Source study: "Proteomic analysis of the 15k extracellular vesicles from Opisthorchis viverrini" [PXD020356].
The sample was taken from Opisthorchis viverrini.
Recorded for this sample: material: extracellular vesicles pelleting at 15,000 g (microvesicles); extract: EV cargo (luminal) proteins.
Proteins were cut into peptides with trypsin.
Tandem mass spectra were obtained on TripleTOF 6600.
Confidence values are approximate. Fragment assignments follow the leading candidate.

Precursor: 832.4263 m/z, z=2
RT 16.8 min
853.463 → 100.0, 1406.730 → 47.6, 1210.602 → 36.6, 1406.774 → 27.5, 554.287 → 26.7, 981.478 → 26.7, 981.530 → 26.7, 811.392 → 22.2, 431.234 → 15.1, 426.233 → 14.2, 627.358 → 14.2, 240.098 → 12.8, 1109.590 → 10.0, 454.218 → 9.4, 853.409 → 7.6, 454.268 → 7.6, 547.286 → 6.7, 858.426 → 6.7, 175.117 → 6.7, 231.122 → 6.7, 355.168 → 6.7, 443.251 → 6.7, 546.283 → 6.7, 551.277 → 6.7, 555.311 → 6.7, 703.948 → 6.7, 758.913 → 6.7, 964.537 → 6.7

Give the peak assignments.
853.463  y_7
1406.730  y_12
1210.602  y_10
981.530  y_8
811.392  b_7
431.234  y_3
426.233  QPVT internal
627.358  y_5
240.098  b_2-H2O
1109.590  y_9
175.117  y_1
355.168  b_3
546.283  y_9-H2O 2+

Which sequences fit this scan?
[Acetyl]-SQPVTQQPEPVQQR 99%

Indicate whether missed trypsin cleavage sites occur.
No.

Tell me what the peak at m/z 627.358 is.
The peak at m/z 627.358 comes from y_5, that is, the last 5 residues (PVQQR), charge 1+.

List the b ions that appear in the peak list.
b3 and b7.

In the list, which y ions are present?
y1, y3, y5, y7, y8, y9, y10 and y12.